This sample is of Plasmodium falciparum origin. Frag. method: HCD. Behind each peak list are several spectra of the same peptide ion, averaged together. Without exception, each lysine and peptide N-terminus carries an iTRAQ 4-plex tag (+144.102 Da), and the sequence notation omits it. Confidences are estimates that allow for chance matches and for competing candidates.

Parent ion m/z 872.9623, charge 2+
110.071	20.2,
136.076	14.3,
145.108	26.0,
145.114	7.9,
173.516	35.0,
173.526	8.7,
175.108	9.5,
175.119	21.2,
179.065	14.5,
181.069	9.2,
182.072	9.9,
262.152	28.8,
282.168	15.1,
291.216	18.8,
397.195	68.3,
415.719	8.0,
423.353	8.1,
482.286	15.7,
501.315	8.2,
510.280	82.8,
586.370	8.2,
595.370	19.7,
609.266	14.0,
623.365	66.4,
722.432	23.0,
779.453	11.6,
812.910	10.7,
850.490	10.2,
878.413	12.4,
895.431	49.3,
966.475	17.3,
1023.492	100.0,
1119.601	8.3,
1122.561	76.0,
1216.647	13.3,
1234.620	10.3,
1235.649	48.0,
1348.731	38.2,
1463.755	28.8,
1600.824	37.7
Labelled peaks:
- y1, 175.119
- y2, 262.152
- y7, 895.431
- y8, 966.475
- y9, 1023.492
- y10, 1122.561
- y11, 1235.649
- y12, 1348.731
- y13, 1463.755
- b1, 282.168
- b2, 397.195
- b3, 510.280
- b4, 623.365
- b5, 722.432
- b6, 779.453
- b7, 850.490
- y7-NH3, 878.413
- a3, 482.286
- a4, 595.370
- immonium H, 110.071
- immonium Y, 136.076
- cleaved tag, 145.108
Call: HDLLVGAPLYMESR - high
PTMs: only the fixed ones; Calculated monoisotopic mass: 1743.9100 Da; Explained intensity: 77%; Order taken from the database: P8-E12